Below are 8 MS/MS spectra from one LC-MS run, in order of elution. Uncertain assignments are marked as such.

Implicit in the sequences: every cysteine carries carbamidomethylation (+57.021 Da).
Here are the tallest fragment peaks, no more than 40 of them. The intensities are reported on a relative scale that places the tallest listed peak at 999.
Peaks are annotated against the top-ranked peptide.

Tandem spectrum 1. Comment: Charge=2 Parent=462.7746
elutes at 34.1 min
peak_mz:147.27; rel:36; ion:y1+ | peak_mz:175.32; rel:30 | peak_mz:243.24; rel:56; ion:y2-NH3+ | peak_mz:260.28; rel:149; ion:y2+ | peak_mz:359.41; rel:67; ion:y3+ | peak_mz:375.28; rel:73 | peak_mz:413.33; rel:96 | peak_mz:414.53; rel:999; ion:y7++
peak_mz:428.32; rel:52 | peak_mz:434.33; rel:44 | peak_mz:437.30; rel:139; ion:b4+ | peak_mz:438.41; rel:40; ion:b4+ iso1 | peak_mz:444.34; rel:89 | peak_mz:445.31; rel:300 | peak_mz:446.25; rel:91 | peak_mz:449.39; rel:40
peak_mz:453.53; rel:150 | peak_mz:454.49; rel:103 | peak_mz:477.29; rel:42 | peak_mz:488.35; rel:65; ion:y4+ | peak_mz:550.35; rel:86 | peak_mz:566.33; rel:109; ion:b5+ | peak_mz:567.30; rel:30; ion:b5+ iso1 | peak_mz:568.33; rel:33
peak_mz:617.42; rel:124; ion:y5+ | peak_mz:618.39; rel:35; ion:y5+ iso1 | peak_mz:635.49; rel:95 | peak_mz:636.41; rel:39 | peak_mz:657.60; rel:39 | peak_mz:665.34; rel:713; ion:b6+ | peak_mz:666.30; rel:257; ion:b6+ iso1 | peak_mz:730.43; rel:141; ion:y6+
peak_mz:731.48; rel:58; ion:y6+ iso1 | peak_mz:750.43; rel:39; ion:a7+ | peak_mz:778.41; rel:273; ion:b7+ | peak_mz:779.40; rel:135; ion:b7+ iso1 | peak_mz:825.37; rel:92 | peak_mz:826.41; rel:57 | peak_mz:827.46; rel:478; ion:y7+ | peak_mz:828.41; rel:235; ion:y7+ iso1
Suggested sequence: PPIEEVIK (99%)
PTMs: none; Source protein: Importin subunit alpha (CHLRE_04g215850v5, A8J9Q1); Residues: 107-114; Measured neutral mass: 923.535 Da

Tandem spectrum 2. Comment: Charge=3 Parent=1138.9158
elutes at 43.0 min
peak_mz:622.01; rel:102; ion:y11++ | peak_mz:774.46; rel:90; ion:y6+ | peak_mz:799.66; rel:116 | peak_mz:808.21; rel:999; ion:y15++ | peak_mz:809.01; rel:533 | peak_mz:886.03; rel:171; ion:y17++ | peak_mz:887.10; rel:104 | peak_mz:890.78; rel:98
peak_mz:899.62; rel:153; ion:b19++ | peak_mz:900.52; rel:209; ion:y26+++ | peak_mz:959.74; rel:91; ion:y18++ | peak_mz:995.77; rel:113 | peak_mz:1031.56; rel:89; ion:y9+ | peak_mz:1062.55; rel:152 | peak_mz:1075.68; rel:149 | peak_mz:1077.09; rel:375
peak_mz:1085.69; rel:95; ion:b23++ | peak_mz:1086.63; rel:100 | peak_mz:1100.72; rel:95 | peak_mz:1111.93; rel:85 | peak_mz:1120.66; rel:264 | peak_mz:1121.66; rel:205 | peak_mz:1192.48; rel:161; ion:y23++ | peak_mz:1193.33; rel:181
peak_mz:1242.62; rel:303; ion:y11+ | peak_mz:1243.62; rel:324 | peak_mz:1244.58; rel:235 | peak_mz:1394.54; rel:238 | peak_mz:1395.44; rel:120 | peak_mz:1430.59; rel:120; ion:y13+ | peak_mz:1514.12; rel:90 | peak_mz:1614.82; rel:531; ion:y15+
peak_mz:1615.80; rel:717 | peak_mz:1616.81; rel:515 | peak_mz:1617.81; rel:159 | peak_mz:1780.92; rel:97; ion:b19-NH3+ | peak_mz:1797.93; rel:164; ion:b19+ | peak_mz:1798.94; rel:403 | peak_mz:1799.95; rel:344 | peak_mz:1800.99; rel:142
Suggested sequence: EVTGPAASTSKPSPIAFGVPSSTPNSGLQQSQQR picked at isotope +3 (85%); alternatively EVTGPAASTSKPSPIAFGVPSSTPN(deam)SGLQQSQQR picked at isotope +2 (5%)
Either deamidation, or the instrument picked a heavier isotope.
PTMs: none; Source protein: WW domain-containing protein (CHLRE_10g444450v5, A0A2K3DAQ3); Residues: 546-579; Measured neutral mass: 3413.726 Da (M+3 peak)

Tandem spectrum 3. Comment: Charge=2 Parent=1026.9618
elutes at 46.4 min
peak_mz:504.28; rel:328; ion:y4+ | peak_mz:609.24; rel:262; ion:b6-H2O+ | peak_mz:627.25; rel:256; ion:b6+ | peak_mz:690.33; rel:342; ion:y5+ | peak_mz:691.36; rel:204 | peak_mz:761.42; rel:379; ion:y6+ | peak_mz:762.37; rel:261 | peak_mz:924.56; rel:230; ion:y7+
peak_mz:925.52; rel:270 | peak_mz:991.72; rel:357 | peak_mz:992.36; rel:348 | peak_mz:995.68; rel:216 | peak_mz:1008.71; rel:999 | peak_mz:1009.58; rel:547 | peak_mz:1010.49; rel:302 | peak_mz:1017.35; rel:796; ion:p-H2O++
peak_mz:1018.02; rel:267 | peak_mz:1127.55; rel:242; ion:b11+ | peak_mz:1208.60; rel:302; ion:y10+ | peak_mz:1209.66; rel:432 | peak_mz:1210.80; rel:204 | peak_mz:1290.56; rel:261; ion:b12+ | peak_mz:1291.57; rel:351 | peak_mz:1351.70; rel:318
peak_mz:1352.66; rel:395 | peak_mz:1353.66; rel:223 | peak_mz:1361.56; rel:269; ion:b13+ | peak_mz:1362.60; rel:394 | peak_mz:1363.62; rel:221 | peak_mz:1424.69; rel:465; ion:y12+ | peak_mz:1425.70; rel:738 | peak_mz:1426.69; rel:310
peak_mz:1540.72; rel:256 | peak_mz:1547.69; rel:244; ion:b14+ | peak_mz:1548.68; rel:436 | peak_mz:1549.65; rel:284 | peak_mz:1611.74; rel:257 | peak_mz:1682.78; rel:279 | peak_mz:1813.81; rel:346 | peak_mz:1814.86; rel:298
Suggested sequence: HTMAADSEGNLYAWGWNK picked at isotope +2 (70%); alternatively HTMAADSEGNLYAWGWN(deam)K picked at isotope +1 (15%)
Either deamidation, or the instrument picked a heavier isotope.
Source protein: UV-B photoreceptor (CHLRE_05g230600v5, A0A141CN32); Residues: 283-300; Measured neutral mass: 2051.909 Da (M+2 peak)

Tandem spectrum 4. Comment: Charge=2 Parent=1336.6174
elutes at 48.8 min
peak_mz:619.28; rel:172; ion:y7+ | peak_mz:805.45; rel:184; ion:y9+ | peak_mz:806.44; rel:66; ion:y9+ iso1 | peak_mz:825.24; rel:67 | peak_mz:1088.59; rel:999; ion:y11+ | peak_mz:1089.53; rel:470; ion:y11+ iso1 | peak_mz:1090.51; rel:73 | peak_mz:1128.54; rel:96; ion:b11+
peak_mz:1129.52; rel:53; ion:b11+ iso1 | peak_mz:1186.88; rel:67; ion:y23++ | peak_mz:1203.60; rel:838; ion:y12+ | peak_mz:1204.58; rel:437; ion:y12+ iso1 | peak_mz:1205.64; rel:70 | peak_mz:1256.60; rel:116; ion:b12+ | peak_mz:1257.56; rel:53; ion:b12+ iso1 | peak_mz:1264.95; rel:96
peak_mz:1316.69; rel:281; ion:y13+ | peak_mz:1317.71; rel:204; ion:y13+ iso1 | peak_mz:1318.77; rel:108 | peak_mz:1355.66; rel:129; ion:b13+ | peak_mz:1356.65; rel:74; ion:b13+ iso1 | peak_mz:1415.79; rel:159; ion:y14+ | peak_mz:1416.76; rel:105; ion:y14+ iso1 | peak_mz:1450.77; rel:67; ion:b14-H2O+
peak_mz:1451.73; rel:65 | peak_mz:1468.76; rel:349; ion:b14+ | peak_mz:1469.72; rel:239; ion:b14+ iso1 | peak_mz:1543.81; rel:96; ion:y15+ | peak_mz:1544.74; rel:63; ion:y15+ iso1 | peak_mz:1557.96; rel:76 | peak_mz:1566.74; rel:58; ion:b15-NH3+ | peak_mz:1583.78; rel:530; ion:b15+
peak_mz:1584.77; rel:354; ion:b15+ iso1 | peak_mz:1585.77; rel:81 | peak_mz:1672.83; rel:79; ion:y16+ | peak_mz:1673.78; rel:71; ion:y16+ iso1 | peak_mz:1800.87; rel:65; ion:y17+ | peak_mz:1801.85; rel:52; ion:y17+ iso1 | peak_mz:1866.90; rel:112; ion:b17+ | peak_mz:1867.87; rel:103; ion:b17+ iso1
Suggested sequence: VEAAQEGGEQEQVIDPWSVSGGADGR picked at isotope +1 (90%)
PTMs: none; Source protein: Tryptophan--tRNA ligase, cytoplasmic (CHLRE_12g522350v5, A8J5U1); Residues: 8-33; Measured neutral mass: 2671.220 Da (M+1 peak)

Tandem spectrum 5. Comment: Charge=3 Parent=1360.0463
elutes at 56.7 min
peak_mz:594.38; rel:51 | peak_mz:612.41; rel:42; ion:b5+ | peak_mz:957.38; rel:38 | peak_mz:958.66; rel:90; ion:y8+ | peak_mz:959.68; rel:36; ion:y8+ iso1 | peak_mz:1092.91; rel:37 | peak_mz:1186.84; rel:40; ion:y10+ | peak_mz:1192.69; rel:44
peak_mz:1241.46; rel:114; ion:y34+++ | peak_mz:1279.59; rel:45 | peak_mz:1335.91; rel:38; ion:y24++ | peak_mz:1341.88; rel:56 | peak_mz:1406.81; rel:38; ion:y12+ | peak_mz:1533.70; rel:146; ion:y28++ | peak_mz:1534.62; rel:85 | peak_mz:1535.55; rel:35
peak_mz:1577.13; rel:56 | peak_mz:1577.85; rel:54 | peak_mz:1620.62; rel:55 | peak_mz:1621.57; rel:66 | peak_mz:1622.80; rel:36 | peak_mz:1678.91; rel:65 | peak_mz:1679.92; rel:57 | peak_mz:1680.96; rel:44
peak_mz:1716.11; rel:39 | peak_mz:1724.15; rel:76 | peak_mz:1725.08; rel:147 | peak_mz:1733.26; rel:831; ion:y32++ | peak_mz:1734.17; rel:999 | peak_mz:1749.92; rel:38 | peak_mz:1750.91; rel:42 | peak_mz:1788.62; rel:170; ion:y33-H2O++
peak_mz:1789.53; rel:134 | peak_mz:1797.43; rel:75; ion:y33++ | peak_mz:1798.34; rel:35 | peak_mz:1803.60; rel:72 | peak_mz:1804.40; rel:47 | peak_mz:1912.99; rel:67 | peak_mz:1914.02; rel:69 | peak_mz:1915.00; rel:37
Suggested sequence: EILKQPQSSPLSVEEQVASLYAGTN(deam)GYLDKLEVSQVR picked at isotope +1 (90%)
PTMs: deamidation on N25; Source protein: ATP synthase subunit alpha, chloroplastic (atpA, P26526); Residues: 419-455; Measured neutral mass: 4077.117 Da (M+1 peak)

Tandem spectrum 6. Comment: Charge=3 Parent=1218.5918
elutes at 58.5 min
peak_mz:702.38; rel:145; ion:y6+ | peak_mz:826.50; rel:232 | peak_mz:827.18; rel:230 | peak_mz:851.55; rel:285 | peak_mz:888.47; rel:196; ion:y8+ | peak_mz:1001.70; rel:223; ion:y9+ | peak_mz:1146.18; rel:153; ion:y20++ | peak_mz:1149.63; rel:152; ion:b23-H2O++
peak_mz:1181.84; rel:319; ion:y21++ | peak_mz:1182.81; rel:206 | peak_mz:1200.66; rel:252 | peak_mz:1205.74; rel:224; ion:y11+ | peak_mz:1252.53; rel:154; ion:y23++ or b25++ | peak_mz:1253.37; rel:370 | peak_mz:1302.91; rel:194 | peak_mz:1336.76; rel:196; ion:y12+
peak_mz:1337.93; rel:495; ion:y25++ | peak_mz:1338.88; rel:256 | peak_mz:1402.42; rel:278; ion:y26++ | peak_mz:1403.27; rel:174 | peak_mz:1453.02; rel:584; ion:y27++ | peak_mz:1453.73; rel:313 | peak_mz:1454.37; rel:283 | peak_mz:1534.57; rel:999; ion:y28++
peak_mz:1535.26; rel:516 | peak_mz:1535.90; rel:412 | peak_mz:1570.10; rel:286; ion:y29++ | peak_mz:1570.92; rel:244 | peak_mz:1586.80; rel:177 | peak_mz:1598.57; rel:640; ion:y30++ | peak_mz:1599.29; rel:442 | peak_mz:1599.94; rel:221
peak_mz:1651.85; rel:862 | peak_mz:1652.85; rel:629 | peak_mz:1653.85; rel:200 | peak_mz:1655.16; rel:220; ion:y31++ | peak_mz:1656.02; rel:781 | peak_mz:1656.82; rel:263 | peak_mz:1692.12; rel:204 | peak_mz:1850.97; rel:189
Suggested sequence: GTLANGAYTEAVAAAAEQHQDFVMGFISVNPASWK picked at isotope +2 (70%); alternatively GTLAN(deam)GAYTEAVAAAAEQHQDFVMGFISVNPASWK picked at isotope +1 (15%)
Either deamidation, or the instrument picked a heavier isotope.
Source protein: Uridine 5'-monophosphate synthase (CHLRE_01g048950v5, A0A2K3E7W9); Residues: 406-440; Measured neutral mass: 3652.754 Da (M+2 peak)

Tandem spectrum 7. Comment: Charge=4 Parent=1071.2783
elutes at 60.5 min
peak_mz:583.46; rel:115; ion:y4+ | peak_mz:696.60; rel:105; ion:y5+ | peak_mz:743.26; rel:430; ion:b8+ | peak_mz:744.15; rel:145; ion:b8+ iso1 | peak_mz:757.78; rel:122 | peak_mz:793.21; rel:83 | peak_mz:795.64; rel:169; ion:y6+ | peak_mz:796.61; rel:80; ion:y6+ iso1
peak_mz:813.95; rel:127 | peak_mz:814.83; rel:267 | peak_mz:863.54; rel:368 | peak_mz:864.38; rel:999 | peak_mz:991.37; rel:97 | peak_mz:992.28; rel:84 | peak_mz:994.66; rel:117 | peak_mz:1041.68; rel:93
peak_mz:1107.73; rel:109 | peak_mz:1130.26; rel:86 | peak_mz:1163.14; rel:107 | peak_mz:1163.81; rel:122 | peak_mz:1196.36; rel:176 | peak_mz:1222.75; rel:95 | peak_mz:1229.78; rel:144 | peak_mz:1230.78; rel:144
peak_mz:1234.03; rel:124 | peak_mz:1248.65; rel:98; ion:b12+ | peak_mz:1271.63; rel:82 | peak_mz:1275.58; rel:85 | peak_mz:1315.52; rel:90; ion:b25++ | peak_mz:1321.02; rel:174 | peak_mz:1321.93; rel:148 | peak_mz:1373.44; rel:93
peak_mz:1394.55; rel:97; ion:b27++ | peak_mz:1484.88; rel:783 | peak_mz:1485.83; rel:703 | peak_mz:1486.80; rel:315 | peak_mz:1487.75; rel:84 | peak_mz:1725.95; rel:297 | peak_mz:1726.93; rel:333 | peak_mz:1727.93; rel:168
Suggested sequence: GSEDAPVSDQYVAPFVIVDEADKPVGTIEDGDAVVLFNFR picked at isotope +1 (60%)
Measured neutral mass: 4281.084 Da (M+1 peak)

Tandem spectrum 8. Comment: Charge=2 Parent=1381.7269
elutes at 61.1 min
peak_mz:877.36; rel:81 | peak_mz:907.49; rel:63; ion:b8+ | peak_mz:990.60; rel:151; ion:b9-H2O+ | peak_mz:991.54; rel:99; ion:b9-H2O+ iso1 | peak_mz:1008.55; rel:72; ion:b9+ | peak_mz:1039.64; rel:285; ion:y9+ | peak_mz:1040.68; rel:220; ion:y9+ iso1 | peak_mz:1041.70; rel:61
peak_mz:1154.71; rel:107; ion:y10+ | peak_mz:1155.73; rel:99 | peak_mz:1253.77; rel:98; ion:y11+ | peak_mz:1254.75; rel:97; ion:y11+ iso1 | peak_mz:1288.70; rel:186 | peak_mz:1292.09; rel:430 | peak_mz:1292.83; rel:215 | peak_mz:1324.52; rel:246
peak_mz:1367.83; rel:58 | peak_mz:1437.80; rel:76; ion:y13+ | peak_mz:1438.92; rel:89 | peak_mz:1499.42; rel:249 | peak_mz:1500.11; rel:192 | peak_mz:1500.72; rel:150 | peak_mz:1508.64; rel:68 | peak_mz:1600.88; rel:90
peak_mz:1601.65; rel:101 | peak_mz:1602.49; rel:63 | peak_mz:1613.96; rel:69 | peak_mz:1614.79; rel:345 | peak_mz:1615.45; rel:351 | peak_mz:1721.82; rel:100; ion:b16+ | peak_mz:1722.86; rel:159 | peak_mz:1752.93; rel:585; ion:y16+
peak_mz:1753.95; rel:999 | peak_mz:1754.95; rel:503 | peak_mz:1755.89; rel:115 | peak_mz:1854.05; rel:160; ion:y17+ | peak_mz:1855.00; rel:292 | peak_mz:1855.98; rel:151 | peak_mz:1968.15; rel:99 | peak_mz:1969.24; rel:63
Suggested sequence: YPLADYALTPSMAIVDPQLVLNMPK picked at isotope +2 (75%); alternatively YPLADYALTPSMAIVDPQLVLN(deam)MPK picked at isotope +1 (10%)
Either deamidation, or the instrument picked a heavier isotope.
Measured neutral mass: 2761.439 Da (M+2 peak)

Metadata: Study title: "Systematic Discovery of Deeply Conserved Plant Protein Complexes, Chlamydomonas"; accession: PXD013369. Species sampled: Chlamydomonas reinhardtii. Co-fractionation mass spectrometry (CF-MS) of Chlamydomonas reinhardtii native protein extracts, used to find conserved plant protein complexes. Whole-organism extract of strain UTEX 90 was separated by size exclusion and by ion exchange chromatography. An attempted nuclear extract of the cell-wall-less strain UTEX 2337 was separated by size exclusion. Each fraction was analysed by LC-MS/MS. Recorded for this sample: run type: fraction series; material: whole cells; fraction: 50. Digested with trypsin. Dissociation method: CID. The fragment scans are low resolution (about ±0.5 m/z).